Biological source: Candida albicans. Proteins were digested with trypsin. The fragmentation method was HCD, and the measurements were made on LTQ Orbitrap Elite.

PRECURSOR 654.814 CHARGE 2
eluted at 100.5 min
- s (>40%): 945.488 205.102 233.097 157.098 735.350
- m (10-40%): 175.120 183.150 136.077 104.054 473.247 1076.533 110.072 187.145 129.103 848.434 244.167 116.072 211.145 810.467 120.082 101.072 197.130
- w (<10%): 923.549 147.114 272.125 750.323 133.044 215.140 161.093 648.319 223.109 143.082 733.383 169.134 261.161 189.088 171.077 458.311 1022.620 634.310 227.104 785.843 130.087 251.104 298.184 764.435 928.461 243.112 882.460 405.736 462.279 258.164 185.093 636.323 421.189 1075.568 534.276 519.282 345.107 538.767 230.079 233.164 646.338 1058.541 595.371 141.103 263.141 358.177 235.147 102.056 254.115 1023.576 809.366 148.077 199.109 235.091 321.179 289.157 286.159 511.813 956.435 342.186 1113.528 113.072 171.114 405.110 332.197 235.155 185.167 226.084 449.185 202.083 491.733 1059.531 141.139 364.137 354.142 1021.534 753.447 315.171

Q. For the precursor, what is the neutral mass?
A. The calculation (m/z − 1.00728) × 2 returns 1307.613 Da.

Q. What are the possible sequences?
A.
- TMMPISNLMDR (99%)

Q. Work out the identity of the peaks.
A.
ion	m/z
y1 +R	175.120
y3 +MD	421.189
y4 +L	534.276
y5 +N	648.319
y6 +S	735.350
y7 +I	848.434
y8 +P	945.488
y8^2+	473.247
y9 +M	1076.533
y9^2+	538.767
b2 +TM	233.097
b3 +M	364.137
y8-17	928.461
a2	205.102
int. PI-28	183.150
int. SN	202.083
int. PI	211.145
int. ISN	315.171
int. MPI	342.186
Imm-M	104.054

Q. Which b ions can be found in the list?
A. b2 and b3.

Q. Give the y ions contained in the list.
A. y1, y3, y4, y5, y6, y7, y8 and y9.

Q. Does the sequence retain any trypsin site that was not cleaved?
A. Zero missed sites.